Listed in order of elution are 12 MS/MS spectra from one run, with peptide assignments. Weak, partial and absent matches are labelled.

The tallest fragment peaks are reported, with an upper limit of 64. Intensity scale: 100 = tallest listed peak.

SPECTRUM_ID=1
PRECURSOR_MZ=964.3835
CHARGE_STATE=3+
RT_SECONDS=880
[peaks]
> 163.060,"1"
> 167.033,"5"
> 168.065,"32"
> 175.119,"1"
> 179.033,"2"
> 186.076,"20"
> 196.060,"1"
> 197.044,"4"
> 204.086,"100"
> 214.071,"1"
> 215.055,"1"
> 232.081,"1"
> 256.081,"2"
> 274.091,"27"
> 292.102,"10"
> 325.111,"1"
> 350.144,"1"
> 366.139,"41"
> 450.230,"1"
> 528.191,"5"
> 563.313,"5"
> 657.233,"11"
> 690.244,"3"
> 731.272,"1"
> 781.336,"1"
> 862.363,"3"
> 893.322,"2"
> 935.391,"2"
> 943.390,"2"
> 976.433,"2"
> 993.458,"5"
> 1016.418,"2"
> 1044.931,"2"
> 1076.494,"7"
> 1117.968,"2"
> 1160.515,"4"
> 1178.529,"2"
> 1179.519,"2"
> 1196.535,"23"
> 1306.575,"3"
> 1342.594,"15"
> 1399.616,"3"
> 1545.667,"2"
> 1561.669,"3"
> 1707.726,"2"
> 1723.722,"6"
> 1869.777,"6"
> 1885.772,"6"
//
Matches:
1) N[+1897.6821]NSDISSTR (confidence 90%)
Formula: C110H183N19O70 | Share of listed intensity explained: 84%
Fragment matches: 204.086 = HexNAc oxonium | 366.139 = HexHexNAc oxonium | 168.065 = HexNAc-2H2O oxonium | 274.091 = NeuAc-H2O oxonium | 1196.535 = Y1 | 186.076 = HexNAc-H2O oxonium | 1342.594 = Y1+Fuc | 657.233 = HexHexNAcNeuAc oxonium | 292.102 = NeuAc oxonium | 1723.722 = Y4 | 1885.772 = Y5 | 528.191 = Hex2HexNAc oxonium | 563.313 = y5 | 993.458 = Y0 | 1399.616 = Y2 | 1561.669 = Y3 | 862.363 = Y4 2+ | 943.390 = Y5 2+ | 1545.667 = Y2+Fuc | 781.336 = Y3 2+ | 175.119 = y1 | 450.230 = y4

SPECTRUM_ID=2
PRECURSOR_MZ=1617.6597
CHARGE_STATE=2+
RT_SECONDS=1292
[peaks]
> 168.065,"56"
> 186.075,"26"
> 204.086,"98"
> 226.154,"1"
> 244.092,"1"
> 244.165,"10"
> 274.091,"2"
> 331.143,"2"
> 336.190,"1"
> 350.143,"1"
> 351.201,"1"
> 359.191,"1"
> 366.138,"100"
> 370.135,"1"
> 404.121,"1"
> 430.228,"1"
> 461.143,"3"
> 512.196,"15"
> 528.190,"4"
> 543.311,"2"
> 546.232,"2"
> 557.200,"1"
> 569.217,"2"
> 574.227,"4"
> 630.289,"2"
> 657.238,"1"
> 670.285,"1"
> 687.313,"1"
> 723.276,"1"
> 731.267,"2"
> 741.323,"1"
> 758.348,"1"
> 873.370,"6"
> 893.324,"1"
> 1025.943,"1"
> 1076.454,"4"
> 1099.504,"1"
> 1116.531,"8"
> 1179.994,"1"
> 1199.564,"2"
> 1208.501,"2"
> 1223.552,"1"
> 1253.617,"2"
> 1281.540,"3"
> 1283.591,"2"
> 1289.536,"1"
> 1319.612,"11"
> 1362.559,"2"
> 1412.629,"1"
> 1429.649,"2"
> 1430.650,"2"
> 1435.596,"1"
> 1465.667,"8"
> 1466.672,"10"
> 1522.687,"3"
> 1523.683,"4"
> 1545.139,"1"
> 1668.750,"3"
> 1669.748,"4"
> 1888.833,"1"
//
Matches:
1) NEC[+57.0215]GILADPK, glycosylated (about 2118 Da of glycan, composition uncertain) (confidence 90%)
Fragment matches: 366.138 = HexHexNAc oxonium | 204.086 = HexNAc oxonium | 168.065 = HexNAc-2H2O oxonium | 186.075 = HexNAc-H2O oxonium | 512.196 = HexHexNAcFuc oxonium | 1319.612 = Y1 | 1466.672 = Y1+Fuc 13C | 244.165 = y2 | 1465.667 = Y1+Fuc | 1116.531 = Y0 | 873.370 = b8 | 528.190 = Hex2HexNAc oxonium | 1523.683 = Y2 13C | 574.227 = b5 | 1669.748 = Y2+Fuc 13C | 1522.687 = Y2 | 1668.750 = Y2+Fuc | 461.143 = b4 | 546.232 = a5 | 543.311 = y5 | 331.143 = internal C[+57.0215]GI | 557.200 = b5-NH3 | 687.313 = b6 | 226.154 = y2-H2O | 404.121 = b3 | 758.348 = b7 | 430.228 = y4 | 359.191 = y3 | 670.285 = b6-NH3 | 244.092 = b2 | 741.323 = b7-NH3

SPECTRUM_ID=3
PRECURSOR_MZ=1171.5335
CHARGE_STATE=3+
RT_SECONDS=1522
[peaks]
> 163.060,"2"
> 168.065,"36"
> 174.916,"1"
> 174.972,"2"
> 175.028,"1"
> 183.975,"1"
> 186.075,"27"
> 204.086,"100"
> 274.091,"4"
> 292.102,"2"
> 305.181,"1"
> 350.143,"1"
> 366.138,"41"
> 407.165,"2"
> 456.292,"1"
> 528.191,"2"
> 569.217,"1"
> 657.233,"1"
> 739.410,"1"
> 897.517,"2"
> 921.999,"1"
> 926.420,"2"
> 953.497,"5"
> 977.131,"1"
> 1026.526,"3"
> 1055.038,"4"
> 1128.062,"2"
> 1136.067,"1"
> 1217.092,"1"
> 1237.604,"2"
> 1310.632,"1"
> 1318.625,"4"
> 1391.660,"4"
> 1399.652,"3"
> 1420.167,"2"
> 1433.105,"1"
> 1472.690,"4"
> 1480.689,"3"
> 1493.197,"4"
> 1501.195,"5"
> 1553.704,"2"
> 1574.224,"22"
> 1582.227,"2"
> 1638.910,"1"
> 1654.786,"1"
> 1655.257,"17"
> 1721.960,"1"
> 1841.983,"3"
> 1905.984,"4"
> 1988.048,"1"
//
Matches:
1) VTVRPGESVM[+15.9949]VNISAK carrying about 1810 Da of N-glycan of unsettled composition (confidence 90%)
Fragment matches: 204.086 = HexNAc oxonium | 366.138 = HexHexNAc oxonium | 168.065 = HexNAc-2H2O oxonium | 186.075 = HexNAc-H2O oxonium | 953.497 = Y1 2+ | 1055.038 = Y2 2+ | 1905.984 = Y1 | 1026.526 = Y1+Fuc 2+ | 1128.062 = Y2+Fuc 2+ | 528.191 = Hex2HexNAc oxonium | 1217.092 = Y4 2+ | 1136.067 = Y3 2+ | 305.181 = y3 | 456.292 = b4 | 739.410 = b7

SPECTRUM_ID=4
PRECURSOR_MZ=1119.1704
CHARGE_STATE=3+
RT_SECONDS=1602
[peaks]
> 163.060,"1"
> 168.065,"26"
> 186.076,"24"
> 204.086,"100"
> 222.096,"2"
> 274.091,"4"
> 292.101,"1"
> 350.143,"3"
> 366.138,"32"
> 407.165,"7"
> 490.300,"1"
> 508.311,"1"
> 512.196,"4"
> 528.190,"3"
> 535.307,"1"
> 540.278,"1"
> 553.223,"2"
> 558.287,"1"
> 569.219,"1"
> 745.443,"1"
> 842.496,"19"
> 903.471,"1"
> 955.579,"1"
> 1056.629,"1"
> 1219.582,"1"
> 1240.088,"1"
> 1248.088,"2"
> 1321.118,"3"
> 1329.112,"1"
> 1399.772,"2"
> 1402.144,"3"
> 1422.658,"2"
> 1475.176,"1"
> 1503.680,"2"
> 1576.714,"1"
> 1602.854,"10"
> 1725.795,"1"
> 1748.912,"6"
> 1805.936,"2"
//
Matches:
1) ASNATLPPITVTSK, glycosylated (about 1956 Da of glycan, composition uncertain) (confidence 90%)
Fragment matches: 204.086 = HexNAc oxonium | 366.138 = HexHexNAc oxonium | 168.065 = HexNAc-2H2O oxonium | 186.076 = HexNAc-H2O oxonium | 842.496 = y8 | 1602.854 = Y1 | 1748.912 = Y1+Fuc | 512.196 = HexHexNAcFuc oxonium | 528.190 = Hex2HexNAc oxonium | 1399.772 = Y0 | 1805.936 = Y2 | 955.579 = y9 | 508.311 = internal PPITV | 535.307 = y5 | 540.278 = b6-H2O | 745.443 = y7 | 1056.629 = y10 | 558.287 = b6 | 903.471 = Y2 2+

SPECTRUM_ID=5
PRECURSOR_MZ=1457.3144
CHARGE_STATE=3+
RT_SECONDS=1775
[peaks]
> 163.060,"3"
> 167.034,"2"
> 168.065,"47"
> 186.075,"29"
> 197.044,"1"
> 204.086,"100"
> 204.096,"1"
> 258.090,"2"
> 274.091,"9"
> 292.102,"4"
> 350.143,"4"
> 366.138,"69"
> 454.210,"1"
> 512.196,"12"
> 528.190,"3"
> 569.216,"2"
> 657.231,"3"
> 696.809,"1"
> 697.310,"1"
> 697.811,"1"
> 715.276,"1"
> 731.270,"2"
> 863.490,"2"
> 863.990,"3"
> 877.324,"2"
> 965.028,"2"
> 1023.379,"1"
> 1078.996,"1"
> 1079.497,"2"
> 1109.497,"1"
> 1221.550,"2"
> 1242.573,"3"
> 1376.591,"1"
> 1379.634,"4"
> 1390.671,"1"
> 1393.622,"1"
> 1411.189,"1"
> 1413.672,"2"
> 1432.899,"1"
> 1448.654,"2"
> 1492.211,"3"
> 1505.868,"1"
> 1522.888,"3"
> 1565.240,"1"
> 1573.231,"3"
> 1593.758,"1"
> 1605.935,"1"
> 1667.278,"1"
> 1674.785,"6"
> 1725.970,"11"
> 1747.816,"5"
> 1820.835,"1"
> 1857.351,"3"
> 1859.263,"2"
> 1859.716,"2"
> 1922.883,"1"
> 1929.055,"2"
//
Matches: no reliable match

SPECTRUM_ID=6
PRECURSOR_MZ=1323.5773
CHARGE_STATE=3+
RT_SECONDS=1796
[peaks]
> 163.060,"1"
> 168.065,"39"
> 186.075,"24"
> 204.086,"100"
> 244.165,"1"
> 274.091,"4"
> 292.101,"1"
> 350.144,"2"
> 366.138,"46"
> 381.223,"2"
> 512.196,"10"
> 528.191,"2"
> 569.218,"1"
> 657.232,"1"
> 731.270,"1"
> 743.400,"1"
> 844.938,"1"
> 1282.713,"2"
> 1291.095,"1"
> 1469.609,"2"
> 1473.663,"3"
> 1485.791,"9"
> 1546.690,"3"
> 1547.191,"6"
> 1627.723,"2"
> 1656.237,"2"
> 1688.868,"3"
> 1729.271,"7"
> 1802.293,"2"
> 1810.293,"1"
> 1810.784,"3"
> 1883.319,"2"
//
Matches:
1) AEFNITLIHPK with an N-glycan of about 2686 Da, composition not settled (confidence 90%)
Fragment matches: 204.086 = HexNAc oxonium | 366.138 = HexHexNAc oxonium | 168.065 = HexNAc-2H2O oxonium | 186.075 = HexNAc-H2O oxonium | 512.196 = HexHexNAcFuc oxonium | 1485.791 = Y1 | 1688.868 = Y2 | 528.191 = Hex2HexNAc oxonium | 381.223 = y3 | 1282.713 = Y0 | 244.165 = y2 | 844.938 = Y2 2+ | 743.400 = Y1 2+

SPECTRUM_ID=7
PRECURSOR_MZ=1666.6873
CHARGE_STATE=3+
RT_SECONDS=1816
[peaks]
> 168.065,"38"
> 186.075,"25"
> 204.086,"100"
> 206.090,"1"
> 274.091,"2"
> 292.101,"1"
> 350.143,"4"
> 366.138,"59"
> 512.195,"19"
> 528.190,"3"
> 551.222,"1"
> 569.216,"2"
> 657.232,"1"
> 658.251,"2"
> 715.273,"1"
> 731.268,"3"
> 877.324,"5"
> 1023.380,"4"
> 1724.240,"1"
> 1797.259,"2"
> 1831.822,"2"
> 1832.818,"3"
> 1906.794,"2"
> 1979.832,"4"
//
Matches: unassigned

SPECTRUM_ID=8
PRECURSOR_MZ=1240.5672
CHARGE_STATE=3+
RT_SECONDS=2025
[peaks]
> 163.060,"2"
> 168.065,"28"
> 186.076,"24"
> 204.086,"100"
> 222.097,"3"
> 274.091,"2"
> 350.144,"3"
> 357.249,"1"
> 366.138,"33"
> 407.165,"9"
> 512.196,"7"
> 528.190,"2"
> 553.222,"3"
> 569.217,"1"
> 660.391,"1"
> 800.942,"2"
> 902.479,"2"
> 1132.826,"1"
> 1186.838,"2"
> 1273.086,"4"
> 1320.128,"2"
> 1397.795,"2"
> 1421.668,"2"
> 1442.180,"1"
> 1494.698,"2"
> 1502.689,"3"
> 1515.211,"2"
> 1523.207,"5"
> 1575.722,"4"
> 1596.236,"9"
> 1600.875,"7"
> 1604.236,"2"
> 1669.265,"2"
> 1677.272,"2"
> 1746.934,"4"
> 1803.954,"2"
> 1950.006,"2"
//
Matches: unidentified

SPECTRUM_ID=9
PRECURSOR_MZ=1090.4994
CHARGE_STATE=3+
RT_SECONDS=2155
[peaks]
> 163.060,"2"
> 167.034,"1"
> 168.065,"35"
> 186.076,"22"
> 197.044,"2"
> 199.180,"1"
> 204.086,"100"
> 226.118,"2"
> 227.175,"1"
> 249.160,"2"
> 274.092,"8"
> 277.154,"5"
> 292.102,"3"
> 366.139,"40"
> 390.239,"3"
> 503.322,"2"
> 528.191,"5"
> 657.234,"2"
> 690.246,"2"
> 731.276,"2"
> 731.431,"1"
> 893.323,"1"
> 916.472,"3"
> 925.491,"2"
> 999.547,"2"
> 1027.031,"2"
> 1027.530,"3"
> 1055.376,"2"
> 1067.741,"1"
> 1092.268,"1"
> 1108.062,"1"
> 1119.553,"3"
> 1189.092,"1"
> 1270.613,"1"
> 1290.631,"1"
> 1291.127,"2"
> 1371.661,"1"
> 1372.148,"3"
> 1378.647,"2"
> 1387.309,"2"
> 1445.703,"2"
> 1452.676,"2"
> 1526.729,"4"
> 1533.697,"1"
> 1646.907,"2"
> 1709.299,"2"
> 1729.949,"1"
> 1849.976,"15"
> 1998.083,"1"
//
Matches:
1) YIIILDPAISGNETK, glycosylated (about 1623 Da of glycan, composition uncertain) (confidence 90%)
Fragment matches: 204.086 = HexNAc oxonium | 366.139 = HexHexNAc oxonium | 168.065 = HexNAc-2H2O oxonium | 186.076 = HexNAc-H2O oxonium | 1849.976 = Y1 | 528.191 = Hex2HexNAc oxonium | 277.154 = b2 | 390.239 = b3 | 1027.530 = Y2 2+ 13C | 916.472 = y9 | 1646.907 = Y0 | 249.160 = a2 | 1027.031 = Y2 2+ | 503.322 = b4 | 925.491 = Y1 2+ | 199.180 = internal II-CO | 731.431 = b6 | 227.175 = internal II | 1108.062 = Y3 2+ | 1189.092 = Y4 2+

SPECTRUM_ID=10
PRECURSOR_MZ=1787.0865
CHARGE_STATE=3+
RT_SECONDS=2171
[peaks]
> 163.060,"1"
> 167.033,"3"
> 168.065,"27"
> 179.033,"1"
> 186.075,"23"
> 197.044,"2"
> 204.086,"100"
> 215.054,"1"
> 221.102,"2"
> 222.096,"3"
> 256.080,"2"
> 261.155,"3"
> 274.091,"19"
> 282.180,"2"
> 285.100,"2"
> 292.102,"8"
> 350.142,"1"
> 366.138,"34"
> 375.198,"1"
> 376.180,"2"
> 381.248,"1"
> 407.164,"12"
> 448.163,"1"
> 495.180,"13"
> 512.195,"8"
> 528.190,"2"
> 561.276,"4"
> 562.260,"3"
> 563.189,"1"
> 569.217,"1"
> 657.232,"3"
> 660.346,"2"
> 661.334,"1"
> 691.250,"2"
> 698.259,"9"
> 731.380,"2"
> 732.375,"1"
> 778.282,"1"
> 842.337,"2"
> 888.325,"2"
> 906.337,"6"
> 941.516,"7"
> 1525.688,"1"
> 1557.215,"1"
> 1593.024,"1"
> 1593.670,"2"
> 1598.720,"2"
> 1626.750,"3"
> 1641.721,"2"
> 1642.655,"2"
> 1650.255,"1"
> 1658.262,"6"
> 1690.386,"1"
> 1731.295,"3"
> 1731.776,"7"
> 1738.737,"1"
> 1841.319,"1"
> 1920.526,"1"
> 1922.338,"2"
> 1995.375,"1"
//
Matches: unknown

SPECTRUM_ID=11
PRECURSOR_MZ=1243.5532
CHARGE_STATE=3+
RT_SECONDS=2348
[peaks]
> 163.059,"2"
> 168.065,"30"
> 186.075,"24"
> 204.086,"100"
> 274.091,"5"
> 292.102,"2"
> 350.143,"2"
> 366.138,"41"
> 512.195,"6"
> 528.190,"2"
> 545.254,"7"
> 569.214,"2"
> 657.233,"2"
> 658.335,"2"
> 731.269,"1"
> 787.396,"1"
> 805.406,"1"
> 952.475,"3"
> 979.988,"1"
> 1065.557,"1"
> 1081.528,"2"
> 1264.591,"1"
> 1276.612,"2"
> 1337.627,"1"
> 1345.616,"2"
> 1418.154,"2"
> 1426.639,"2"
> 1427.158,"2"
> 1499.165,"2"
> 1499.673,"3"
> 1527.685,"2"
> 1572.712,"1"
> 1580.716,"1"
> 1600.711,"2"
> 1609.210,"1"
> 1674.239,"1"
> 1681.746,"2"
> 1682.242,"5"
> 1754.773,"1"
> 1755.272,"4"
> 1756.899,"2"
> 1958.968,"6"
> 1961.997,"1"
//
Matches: none found

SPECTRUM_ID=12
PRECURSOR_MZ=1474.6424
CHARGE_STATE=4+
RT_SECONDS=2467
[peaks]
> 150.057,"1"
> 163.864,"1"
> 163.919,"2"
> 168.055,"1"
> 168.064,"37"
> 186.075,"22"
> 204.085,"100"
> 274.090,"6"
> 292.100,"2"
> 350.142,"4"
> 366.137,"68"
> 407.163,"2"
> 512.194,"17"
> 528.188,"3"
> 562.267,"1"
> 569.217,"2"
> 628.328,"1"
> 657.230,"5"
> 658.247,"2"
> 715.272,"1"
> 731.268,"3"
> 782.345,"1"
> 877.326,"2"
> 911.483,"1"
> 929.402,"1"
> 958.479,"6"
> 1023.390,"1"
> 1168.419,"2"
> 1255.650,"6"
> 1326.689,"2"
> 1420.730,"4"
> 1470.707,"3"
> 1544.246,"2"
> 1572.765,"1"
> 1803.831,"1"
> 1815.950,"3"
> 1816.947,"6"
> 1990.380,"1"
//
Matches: unknown

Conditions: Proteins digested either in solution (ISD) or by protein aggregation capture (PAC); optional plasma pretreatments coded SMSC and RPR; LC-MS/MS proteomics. Enzyme: trypsin. Precursors were fragmented using HCD.